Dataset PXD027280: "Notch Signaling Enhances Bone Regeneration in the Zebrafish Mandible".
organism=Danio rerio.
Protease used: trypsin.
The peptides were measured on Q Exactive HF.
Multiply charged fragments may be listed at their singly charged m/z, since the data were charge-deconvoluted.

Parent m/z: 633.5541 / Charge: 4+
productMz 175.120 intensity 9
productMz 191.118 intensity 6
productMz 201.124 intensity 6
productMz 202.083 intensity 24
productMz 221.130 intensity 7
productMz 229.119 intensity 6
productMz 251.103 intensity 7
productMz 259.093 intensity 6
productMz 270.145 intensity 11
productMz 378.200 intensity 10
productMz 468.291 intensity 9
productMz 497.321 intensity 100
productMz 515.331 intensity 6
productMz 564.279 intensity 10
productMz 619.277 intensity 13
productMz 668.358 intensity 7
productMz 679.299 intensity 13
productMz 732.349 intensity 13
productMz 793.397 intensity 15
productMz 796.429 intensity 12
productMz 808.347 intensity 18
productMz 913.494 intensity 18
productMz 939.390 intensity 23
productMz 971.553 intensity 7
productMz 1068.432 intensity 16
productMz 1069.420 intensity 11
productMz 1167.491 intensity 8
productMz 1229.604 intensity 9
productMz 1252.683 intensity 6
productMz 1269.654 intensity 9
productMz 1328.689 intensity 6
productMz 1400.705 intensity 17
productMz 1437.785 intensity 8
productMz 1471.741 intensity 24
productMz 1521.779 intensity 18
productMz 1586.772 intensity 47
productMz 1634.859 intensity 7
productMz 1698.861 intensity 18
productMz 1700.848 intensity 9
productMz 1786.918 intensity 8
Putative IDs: {"FADYETDLTFVGC[Carbamidomethyl]VGMLDPPRK": "toss-up"}
Annotated peaks:
ion	m/z
y4	497.321
y8	913.494
y11	1229.604
y16-H2O	1786.918
a2	191.118
y12	1328.689